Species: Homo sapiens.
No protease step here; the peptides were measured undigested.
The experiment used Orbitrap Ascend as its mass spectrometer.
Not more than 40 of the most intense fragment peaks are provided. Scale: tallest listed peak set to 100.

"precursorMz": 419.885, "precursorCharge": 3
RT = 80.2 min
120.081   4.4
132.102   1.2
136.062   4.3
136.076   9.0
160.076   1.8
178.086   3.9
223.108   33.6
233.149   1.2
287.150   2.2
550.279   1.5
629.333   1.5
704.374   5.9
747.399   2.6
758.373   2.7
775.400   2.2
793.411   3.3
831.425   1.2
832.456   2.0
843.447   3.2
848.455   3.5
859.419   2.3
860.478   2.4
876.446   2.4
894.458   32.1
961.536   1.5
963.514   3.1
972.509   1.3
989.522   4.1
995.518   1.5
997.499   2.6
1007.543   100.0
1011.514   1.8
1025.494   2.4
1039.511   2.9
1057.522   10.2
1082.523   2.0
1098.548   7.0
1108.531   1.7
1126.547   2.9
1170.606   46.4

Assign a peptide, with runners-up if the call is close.
1. SYFRWRETL (prob. 99%)

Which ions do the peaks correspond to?
120.08: immonium F
132.10: y1
136.08: immonium Y
223.11: a2
233.15: y2
704.37: y5
843.45: y6-NH3
860.48: y6
997.50: a7
1007.54: y7
1025.49: b7
1098.55: a8
1108.53: b8-H2O
1126.55: b8
1170.61: y8

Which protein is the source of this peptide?
3-galactosyl-N-acetylglucosaminide 4-alpha-L-fucosyltransferase FUT3 (FUT3, P21217), residues 318 to 326 (other genes whose proteins hold it: 1).